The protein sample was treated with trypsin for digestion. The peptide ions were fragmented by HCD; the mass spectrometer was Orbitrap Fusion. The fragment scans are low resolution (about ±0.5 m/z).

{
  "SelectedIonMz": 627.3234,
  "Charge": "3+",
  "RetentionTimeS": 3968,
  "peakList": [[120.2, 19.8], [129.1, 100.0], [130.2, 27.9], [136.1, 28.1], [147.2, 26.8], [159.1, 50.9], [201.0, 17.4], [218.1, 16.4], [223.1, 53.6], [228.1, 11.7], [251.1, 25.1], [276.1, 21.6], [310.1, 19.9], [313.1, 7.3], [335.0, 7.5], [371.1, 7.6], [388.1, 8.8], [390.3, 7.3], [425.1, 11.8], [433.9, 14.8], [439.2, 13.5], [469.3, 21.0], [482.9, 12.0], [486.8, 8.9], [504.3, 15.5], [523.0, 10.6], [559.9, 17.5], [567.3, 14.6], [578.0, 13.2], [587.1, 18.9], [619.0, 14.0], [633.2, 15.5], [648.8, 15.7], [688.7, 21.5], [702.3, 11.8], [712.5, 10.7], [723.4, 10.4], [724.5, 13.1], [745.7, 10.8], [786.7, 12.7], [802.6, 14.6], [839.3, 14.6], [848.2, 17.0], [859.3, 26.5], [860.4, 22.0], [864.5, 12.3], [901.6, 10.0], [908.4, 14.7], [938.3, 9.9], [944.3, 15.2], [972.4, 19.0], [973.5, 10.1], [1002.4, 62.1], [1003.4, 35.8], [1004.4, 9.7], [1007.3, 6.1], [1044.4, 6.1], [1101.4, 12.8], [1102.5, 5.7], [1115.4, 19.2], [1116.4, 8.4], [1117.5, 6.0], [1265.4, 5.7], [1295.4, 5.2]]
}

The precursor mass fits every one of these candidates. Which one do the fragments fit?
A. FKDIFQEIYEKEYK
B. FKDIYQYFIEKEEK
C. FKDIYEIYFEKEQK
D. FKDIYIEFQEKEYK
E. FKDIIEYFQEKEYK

Best fit: A
Per candidate, the matched b and y ions number 15 for A, 7 for B, 6 for C, 10 for D and 9 for E.

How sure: 99%
What each peak is: {"147.2": "y1", "310.1": "y2", "439.2": "y3", "567.3": "y4", "859.3": "y6", "972.4": "y7", "486.8": "y7²⁺", "1101.4": "y8", "688.7": "y10²⁺", "745.7": "y11²⁺", "276.1": "b2", "504.3": "b4", "390.3": "b6²⁺", "908.4": "b7", "129.1": "y1-H2O", "712.5": "b11-H2O²⁺", "136.1": "Imm-Y", "973.5": "y7 isotope", "1102.5": "y8 isotope"}